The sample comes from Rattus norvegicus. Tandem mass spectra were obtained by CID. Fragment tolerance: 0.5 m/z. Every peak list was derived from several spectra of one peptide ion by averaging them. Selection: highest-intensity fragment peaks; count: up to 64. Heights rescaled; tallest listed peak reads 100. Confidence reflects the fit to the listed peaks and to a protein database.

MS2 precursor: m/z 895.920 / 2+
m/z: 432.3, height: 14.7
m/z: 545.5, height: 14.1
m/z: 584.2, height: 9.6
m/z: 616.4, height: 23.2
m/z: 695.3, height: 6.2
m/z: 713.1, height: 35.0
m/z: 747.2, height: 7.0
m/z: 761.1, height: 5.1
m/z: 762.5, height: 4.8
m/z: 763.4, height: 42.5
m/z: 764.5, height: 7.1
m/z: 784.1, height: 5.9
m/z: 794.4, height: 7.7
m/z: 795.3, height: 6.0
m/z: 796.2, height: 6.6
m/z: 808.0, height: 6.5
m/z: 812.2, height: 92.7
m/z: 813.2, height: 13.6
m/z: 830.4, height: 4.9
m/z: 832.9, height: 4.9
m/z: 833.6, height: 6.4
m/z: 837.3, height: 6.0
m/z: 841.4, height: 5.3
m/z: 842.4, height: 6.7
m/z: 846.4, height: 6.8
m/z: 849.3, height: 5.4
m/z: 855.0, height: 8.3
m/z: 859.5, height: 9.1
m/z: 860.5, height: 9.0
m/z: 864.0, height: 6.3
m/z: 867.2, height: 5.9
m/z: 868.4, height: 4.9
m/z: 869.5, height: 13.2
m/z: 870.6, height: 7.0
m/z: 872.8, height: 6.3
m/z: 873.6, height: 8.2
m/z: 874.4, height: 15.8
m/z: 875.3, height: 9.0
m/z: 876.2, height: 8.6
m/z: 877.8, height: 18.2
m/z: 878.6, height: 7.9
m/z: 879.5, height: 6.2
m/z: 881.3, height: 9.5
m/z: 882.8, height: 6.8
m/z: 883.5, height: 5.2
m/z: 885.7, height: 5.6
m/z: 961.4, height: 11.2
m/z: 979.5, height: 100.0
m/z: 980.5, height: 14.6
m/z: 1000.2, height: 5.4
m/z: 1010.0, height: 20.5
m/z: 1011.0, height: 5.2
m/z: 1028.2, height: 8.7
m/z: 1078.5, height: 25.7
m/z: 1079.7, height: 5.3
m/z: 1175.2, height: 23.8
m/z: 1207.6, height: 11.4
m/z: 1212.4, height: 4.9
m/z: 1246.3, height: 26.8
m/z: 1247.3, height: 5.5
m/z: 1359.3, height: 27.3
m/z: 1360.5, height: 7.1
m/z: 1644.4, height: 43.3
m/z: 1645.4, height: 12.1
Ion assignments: 432.3 is y4; 545.5 is y5; 584.2 is b5; 616.4 is y6; 695.3 is b6-H2O; 713.1 is b6; 763.4 is y7; 764.5 is y7 isotope; 794.4 is b7-H2O; 812.2 is b7; 813.2 is b7 isotope; 874.4 is y8-H2O; 875.3 is y8-H2O isotope; 881.3 is b8-H2O; 961.4 is y9-H2O; 979.5 is y9; 980.5 is y9 isotope; 1028.2 is b9; 1078.5 is y10; 1079.7 is y10 isotope; 1175.2 is b10; 1207.6 is y11; 1246.3 is b11; 1247.3 is b11 isotope; 1359.3 is b12; 1360.5 is b12 isotope; 1644.4 is b15; 1645.4 is b15 isotope
Proposed peptides:
#1 Q(-17.03)LDDEEVSEFALDGLK [0.99]
Elemental formula: C78H119N17O31
Share of listed intensity explained: 71%
Bond coverage: 8 of 15